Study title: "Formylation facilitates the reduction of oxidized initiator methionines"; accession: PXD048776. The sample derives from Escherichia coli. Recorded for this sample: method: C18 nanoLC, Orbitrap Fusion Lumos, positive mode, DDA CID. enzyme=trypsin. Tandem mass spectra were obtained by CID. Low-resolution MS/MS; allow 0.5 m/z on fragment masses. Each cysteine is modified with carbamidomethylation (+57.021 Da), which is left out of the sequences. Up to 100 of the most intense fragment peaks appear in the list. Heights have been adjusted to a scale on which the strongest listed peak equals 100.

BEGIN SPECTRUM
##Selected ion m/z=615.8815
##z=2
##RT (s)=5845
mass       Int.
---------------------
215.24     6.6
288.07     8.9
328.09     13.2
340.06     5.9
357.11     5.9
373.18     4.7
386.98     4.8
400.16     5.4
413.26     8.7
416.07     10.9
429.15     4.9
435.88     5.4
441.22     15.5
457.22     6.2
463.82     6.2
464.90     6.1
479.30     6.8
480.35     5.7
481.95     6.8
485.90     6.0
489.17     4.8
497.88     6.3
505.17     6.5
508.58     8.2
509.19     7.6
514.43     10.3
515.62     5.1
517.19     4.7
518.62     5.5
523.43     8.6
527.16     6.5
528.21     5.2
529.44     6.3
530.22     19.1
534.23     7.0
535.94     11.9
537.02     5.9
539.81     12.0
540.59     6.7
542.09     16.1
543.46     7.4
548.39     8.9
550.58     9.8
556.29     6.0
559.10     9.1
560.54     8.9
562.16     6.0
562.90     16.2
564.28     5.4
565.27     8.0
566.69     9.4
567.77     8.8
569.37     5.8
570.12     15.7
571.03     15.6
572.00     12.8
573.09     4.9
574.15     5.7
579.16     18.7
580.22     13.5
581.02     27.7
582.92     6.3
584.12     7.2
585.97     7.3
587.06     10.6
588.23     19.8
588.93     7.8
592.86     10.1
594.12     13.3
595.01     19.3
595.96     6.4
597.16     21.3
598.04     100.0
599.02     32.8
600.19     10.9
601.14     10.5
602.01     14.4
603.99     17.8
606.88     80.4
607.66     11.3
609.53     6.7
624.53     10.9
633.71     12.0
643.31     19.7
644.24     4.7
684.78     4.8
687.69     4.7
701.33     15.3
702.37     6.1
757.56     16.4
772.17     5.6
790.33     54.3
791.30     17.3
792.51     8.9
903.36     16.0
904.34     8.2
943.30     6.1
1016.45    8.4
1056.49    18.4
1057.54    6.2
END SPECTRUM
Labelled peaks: 288.07 (y2+), 328.09 (b3+), 413.26 (a4+), 416.07 (y3+), 441.22 (b4+), 530.22 (y4+), 565.27 (y9++), 588.23 (b5+), 606.88 (parent-H2O++), 643.31 (y5+), 644.24 (y5+ iso1), 701.33 (b6+), 702.37 (b6+ iso1), 790.33 (y6+), 791.30 (y6+ iso1), 903.36 (y7+), 904.34 (y7+ iso1), 1016.45 (y8+), 1056.49 (b9+), 1057.54 (b9+ iso1)
Top hit: TLLIFINQIR, probability 99%
Monoisotopic mass: 1229.7496 Da
Intensity explained: 30%
Protein: Protein RecA (recA, P0A7G8)
Residues: 188-197
Species: Escherichia coli
Measured neutral mass: 1229.748 Da